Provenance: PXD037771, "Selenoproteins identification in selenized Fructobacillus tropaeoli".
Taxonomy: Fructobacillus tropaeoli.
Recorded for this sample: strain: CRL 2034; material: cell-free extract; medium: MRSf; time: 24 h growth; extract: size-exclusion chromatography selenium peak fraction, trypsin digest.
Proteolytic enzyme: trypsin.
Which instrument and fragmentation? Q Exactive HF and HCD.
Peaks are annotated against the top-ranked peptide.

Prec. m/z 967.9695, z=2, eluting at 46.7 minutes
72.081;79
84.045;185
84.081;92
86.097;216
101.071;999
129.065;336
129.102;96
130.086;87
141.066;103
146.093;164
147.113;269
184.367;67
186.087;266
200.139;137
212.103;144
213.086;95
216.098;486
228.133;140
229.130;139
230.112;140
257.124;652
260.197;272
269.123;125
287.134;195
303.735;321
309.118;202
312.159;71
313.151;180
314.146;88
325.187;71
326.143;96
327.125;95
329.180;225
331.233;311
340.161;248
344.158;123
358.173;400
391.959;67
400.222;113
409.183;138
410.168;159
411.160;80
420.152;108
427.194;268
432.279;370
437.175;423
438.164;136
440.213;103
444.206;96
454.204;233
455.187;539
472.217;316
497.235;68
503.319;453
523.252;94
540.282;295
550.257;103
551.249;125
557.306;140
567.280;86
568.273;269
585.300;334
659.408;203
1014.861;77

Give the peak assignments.
147.113 → y1
260.197 → y2
331.233 → y3
432.279 → y4
503.319 → y5
659.408 → y7
129.065 → b2
257.124 → b3
358.173 → b4
472.217 → b5
585.300 → b6
129.102 → y1-H2O
130.086 → y1-NH3
340.161 → b4-H2O
454.204 → b5-H2O
455.187 → b5-NH3
567.280 → b6-H2O
568.273 → b6-NH3
101.071 → a2
229.130 → a3
557.306 → a6
186.087 → int. GQ
200.139 → int. NI-CO
212.103 → int. QT-H2O
216.098 → int. TN
228.133 → int. NI
230.112 → int. QT
269.123 → int. GQT-H2O
287.134 → int. GQT
326.143 → int. QTN-H2O
329.180 → int. TNI
344.158 → int. QTN
444.206 → int. TNID
72.081 → imm. V
84.045 → imm. Q-NH3
84.081 → imm. K-NH3
86.097 → imm. L/I

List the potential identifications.
#1 AGQTNIDSATDSDGVATALK (99%)